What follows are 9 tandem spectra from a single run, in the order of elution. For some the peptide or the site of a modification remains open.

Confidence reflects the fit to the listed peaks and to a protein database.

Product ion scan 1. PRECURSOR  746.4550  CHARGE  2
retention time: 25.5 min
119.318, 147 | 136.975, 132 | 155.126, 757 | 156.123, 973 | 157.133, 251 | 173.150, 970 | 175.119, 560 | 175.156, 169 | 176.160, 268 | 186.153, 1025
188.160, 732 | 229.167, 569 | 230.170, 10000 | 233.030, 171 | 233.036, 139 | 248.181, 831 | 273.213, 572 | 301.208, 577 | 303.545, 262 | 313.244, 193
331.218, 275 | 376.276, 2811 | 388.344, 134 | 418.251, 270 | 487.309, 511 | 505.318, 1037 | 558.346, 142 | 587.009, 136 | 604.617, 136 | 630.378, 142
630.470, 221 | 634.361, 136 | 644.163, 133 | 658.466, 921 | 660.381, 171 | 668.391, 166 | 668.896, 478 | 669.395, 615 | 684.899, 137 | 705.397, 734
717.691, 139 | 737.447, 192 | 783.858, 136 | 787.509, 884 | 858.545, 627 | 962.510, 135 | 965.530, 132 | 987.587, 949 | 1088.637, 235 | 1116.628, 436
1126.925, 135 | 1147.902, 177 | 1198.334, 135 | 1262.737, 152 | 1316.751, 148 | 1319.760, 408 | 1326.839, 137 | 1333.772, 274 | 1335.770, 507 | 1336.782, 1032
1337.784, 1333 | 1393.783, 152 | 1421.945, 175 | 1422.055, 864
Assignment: (+229.16)-AK(+229.16)EAEEK(+229.16) (probable)
Mods: a TMT 6/10/11-plex tag on the N-terminus, a TMT 6/10/11-plex tag on K2 and a TMT 6/10/11-plex tag on K7
Theoretical neutral mass: 1490.8913 Da
Explained intensity: 55%
Measured neutral mass: 1490.895 Da
Fragment assignments: 376.28 is y1; 505.32 is y2; 634.36 is y3; 705.40 is y4; 301.21 is b1; 658.47 is b2; 787.51 is b3; 858.55 is b4; 987.59 is b5; 1116.63 is b6; 487.31 is y2-H2O; 273.21 is a1; 630.47 is a2; 1088.64 is a6; 737.45 is p-H2O++; 558.35 is internal K(+229.16)EA; 230.17 is whole tag

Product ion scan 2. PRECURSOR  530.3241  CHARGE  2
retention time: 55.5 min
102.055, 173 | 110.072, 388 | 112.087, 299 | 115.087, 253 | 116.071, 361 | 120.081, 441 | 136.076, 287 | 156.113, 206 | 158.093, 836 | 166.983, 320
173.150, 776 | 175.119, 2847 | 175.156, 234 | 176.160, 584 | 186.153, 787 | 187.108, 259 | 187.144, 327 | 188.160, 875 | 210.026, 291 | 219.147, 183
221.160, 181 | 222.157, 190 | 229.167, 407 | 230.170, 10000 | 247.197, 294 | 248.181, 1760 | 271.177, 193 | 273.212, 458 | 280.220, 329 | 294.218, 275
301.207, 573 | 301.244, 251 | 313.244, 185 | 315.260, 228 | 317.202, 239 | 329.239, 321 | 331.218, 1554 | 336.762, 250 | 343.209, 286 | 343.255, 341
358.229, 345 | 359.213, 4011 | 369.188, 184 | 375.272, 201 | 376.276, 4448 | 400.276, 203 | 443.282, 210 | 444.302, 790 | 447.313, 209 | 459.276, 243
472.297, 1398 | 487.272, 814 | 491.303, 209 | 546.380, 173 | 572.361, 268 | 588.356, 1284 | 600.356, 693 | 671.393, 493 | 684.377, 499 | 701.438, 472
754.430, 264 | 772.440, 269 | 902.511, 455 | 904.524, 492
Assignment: not identified
Measured neutral mass: 1058.634 Da

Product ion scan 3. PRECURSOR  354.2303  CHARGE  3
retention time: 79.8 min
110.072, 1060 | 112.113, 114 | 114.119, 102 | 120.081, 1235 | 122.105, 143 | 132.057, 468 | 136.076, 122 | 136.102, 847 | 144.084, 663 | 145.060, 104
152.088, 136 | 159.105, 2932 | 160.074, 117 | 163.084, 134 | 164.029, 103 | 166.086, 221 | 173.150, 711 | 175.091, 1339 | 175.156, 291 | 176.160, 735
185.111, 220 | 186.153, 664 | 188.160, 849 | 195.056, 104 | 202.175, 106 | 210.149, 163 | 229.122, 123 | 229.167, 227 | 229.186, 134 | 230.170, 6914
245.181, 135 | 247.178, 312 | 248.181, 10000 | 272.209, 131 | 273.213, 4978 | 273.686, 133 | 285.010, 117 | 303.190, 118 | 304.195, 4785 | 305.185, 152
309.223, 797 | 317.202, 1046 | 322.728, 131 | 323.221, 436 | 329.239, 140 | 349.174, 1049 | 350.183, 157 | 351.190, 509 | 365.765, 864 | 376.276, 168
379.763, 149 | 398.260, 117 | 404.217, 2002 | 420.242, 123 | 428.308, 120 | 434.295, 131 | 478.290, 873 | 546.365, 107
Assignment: unidentified
Measured neutral mass: 1059.669 Da

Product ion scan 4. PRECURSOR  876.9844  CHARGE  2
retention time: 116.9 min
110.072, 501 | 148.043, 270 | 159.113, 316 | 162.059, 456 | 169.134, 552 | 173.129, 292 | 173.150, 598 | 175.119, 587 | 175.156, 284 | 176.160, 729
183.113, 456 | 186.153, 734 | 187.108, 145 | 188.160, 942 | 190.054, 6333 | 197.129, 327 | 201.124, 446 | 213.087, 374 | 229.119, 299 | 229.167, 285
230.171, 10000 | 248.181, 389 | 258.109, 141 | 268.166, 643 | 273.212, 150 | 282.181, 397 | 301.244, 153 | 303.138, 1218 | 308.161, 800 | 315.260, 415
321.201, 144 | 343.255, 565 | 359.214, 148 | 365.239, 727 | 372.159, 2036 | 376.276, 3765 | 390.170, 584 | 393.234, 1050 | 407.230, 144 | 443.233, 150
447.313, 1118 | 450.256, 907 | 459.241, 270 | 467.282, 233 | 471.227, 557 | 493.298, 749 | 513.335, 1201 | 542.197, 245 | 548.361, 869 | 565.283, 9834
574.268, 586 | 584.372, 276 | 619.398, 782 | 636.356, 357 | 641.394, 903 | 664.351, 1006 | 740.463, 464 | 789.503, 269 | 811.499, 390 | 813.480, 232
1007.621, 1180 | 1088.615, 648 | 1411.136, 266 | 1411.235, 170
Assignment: (+42.01)-M(+15.99)LSVEQPVAVGAHK(+229.16) (secure)
Mods: acetylation on the N-terminus, oxidation on M1 and a TMT 6/10/11-plex tag on K14
Theoretical neutral mass: 1751.9443 Da
Explained intensity: 49%
Measured neutral mass: 1751.954 Da
Fragment assignments: 376.28 is y1; 513.34 is y2; 584.37 is y3; 641.39 is y4; 740.46 is y5; 811.50 is y6; 1007.62 is y8; 190.05 is b1; 303.14 is b2; 390.17 is b3; 372.16 is b3-H2O; 471.23 is b4-H2O; 162.06 is a1; 268.17 is internal PVA; 110.07 is imm. H; 230.17 is whole tag

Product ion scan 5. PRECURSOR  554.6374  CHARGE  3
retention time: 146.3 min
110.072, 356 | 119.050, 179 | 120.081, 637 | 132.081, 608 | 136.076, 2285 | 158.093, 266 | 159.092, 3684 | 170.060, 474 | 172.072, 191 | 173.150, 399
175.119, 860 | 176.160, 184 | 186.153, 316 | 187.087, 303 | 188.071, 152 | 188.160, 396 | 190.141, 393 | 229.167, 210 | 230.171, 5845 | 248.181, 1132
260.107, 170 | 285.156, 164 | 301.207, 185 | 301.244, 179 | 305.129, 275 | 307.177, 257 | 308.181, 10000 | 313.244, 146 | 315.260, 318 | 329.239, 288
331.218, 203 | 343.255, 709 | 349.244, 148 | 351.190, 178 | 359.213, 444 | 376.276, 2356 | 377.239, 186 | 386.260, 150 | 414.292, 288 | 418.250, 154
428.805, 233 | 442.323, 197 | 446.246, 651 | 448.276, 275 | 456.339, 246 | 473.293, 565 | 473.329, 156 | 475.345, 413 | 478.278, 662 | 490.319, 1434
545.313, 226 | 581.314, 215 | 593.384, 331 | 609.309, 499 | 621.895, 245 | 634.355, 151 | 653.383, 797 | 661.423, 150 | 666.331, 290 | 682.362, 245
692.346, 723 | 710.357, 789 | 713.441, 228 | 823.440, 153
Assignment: unassigned
Measured neutral mass: 1660.890 Da

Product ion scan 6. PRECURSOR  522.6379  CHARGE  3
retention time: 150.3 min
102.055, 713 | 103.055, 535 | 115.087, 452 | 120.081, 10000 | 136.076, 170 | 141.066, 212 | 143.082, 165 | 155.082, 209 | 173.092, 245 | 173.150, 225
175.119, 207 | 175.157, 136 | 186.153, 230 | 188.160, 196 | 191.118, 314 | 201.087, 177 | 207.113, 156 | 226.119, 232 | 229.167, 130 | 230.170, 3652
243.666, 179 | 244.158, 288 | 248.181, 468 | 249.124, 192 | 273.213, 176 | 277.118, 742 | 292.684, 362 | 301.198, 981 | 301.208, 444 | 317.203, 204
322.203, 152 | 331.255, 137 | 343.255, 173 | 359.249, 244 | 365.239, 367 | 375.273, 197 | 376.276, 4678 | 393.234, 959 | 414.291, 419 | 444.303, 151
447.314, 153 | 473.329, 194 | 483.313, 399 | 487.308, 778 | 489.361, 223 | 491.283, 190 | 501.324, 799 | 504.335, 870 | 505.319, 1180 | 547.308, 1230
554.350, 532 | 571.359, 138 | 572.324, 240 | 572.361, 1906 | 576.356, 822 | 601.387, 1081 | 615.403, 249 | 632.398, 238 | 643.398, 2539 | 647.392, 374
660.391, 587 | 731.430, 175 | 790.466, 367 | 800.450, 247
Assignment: (+229.16)-ALSAAFEAAEK(+229.16) (secure)
Mods: a TMT 6/10/11-plex tag on the N-terminus and a TMT 6/10/11-plex tag on K11
Theoretical neutral mass: 1564.8867 Da
Explained intensity: 72%
Measured neutral mass: 1564.892 Da
Fragment assignments: 376.28 is y1; 505.32 is y2; 576.36 is y3; 647.39 is y4; 301.21 is b1; 414.29 is b2; 501.32 is b3; 572.36 is b4; 643.40 is b5; 790.47 is b6; 359.25 is y1-NH3; 487.31 is y2-H2O; 244.16 is y2-H2O++; 483.31 is b3-H2O; 554.35 is b4-H2O; 273.21 is a1; 473.33 is a3; 615.40 is a5; 115.09 is internal AA-CO; 143.08 is internal AA; 173.09 is internal EA-CO; 201.09 is internal EA; 249.12 is internal FE-CO; 277.12 is internal FE; 102.06 is imm. E; 120.08 is imm. F; 230.17 is whole tag

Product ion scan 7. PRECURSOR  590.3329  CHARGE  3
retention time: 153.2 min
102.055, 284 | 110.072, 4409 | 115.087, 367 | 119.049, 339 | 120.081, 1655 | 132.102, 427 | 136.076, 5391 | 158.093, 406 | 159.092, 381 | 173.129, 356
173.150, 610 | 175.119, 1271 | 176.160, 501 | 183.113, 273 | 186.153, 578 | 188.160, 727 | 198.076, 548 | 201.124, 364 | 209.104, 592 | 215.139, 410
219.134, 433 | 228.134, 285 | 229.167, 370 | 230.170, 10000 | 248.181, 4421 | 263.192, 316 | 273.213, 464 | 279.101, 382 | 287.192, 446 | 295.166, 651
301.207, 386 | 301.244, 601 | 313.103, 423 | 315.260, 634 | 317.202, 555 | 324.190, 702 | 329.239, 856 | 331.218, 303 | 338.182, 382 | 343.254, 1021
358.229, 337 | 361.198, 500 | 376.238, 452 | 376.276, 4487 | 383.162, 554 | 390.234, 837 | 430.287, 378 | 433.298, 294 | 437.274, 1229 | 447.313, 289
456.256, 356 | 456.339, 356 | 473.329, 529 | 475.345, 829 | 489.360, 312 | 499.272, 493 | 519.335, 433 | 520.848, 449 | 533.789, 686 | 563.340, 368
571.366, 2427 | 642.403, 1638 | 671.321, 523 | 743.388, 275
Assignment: unassigned
Measured neutral mass: 1767.977 Da

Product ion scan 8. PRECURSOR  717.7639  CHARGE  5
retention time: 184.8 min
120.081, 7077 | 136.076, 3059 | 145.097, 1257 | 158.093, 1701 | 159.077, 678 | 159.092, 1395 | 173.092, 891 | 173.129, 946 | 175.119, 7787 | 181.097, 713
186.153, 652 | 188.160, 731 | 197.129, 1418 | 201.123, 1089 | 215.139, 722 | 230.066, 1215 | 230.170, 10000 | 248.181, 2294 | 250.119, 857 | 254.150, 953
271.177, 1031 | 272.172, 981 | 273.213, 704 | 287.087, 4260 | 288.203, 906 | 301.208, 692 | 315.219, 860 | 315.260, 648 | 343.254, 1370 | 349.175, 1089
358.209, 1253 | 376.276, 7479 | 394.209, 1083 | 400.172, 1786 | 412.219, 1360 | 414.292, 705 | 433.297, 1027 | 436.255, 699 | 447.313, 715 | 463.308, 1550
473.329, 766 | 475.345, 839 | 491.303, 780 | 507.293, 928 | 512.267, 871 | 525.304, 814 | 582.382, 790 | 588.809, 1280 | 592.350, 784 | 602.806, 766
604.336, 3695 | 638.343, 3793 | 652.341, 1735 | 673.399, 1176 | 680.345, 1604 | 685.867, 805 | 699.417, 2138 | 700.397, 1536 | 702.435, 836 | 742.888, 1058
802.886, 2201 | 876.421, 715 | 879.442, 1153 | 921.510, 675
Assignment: (+229.16)-YATDAQLM(+15.99)EVDADFITANYGSAFSEK(+229.16)PR (uncertain)
Measured neutral mass: 3583.783 Da
Fragment assignments: 175.12 is y1; 272.17 is y2; 315.22 is y3++; 604.34 is y9++; 685.87 is y10++; 742.89 is y11++; 680.35 is b4; 879.44 is b6; 158.09 is y1-NH3; 120.08 is imm. F; 136.08 is imm. Y; 230.17 is whole tag

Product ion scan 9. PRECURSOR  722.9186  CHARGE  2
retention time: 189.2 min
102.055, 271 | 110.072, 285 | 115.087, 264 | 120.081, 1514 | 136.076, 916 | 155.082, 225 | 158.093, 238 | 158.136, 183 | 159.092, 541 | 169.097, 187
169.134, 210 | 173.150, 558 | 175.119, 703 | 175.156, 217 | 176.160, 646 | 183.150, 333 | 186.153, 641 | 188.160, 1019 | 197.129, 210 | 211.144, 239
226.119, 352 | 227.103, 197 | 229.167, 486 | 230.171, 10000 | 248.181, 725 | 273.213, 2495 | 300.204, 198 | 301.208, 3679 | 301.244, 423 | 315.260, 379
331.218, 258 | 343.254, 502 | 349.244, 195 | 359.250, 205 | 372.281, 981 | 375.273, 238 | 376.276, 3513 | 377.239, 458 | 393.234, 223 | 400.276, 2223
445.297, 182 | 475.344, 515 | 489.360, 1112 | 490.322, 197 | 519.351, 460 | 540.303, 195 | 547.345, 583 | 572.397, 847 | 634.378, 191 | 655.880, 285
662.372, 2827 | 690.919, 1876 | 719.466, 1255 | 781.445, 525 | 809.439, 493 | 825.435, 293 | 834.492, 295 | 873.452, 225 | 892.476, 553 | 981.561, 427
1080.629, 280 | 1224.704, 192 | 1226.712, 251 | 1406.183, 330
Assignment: (+229.16)-AVFDFM(+15.99)LK(+229.16) (probable)
Mods: a TMT 6/10/11-plex tag on the N-terminus, oxidation on M6 and a TMT 6/10/11-plex tag on K8
Theoretical neutral mass: 1443.8202 Da
Explained intensity: 71%
Source protein: Pyruvate dehydrogenase E1, alpha subunit (EHUX00137_LOCUS46395, R1B9S2)
Measured neutral mass: 1443.823 Da
Fragment assignments: 376.28 is y1; 489.36 is y2; 301.21 is b1; 400.28 is b2; 547.35 is b3; 662.37 is b4; 809.44 is b5; 359.25 is y1-NH3; 572.40 is y3-CH4SO; 719.47 is y4-CH4SO; 834.49 is y5-CH4SO; 981.56 is y6-CH4SO; 1080.63 is y7-CH4SO; 892.48 is b6-CH4SO; 273.21 is a1; 372.28 is a2; 519.35 is a3; 634.38 is a4; 781.45 is a5; 690.92 is p-CH4SO++; 120.08 is imm. F; 230.17 is whole tag

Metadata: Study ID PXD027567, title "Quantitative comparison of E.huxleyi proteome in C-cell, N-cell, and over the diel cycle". Sample: Emiliania huxleyi. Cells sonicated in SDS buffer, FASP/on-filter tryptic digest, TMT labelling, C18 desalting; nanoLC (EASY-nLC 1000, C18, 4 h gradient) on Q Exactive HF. The proteins underwent trypsin digestion. Acquired on Q Exactive HF with HCD.